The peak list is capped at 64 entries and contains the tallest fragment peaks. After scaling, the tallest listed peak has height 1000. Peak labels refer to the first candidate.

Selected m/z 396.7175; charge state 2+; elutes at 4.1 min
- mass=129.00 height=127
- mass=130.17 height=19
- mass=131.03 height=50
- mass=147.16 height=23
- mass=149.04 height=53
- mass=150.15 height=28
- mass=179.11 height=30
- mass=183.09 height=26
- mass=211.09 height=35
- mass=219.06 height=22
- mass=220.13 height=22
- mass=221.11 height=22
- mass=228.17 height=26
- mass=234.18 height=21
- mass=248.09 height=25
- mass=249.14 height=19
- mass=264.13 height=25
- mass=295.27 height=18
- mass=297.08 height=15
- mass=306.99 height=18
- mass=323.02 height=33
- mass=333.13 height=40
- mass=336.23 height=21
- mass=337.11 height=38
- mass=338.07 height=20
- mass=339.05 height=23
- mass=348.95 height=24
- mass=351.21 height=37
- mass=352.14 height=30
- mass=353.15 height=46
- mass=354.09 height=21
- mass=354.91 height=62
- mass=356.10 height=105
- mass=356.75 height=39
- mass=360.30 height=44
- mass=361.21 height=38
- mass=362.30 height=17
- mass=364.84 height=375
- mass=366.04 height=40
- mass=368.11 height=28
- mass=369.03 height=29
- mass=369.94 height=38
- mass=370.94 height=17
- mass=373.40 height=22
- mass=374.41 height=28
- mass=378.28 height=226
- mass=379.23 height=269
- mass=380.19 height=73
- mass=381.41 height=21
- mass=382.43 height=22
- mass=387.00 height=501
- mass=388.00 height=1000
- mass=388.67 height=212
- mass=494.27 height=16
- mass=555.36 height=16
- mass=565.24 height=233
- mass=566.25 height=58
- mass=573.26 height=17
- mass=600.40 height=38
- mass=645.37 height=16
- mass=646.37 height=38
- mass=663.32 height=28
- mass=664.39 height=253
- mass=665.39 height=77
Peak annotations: 147.16 y1 +K; 364.84 y3 +AM(ox); 565.24 y5 +AE; 664.39 y6 +V; 228.17 b2 +KV; 129.00 y1-H2O; 211.09 b2-NH3; 388.00 prec-H2O(2+); 388.67 prec-NH3(2+); 366.04 y3 iso1; 566.25 y5 iso1; 665.39 y6 iso1
Peptide candidates:
- KVAEAM(ox)K - 98%
Mods: oxidation on M6
Precursor error: -0.9 ppm
Explained intensity: 50%
Bond coverage: 4 of 6
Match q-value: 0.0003
Protein's organism: Clostridioides difficile
Measured neutral mass: 791.420 Da

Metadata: Sample organism: Clostridioides difficile 630. The study establishes 15N metabolic labeling for relative protein quantification in Clostridioides difficile 630Δerm. Cytosolic proteomes of cells grown in complex medium (BHI) and two minimal media (CDMM, CDCM), harvested in late exponential and early stationary phase in biological triplicates, were spiked with a 15N-labelled heavy standard and compared with label-free quantification (NSAF, LFQ). Experimental condition: strain: 630Δerm; material: cells; extract: cytosolic protein fraction; medium: brain heart infusion (BHI) complex medium; time: late exponential phase; internal standard: 15N-labelled cells grown on 15N-CDCM. The proteins underwent trypsin digestion. Spectra were acquired by CID fragmentation; the instrument was LTQ Orbitrap Velos. MS2 resolution: low (0.5 m/z tolerance).